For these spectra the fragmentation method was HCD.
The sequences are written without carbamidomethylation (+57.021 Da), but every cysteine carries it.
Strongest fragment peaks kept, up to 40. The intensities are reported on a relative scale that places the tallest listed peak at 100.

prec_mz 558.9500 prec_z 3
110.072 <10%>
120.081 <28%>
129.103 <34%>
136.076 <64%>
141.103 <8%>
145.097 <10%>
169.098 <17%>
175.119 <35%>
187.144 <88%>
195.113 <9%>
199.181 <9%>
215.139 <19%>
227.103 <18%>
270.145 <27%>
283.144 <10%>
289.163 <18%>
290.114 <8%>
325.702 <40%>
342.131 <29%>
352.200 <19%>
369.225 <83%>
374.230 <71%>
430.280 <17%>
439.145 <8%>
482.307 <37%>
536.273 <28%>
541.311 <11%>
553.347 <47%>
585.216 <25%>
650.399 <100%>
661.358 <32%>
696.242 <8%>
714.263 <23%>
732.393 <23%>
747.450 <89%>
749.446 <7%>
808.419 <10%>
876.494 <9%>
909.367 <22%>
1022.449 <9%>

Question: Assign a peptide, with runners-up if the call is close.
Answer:
- TLPEDNEEPPALPPR, very high, 99%

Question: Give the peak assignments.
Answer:
- 141.103: int(PA-CO)
- 169.098: int(PA)
- 175.119: y1
- 187.144: a2
- 195.113: int(PP)
- 215.139: b2
- 227.103: int(PE)
- 325.702: y6++
- 342.131: int(PED)
- 352.200: y3-NH3
- 369.225: y3
- 374.230: y7++
- 482.307: y4
- 553.347: y5
- 585.216: int(PEDNE)
- 650.399: y6
- 714.263: int(PEDNEE)
- 747.450: y7
- 876.494: y8

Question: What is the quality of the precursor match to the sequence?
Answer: +1.3 ppm, based on a calculated m/z of 558.9493.

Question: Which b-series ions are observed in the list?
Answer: b2.

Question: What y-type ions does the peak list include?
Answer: y1, y3, y4, y5, y6, y7 and y8.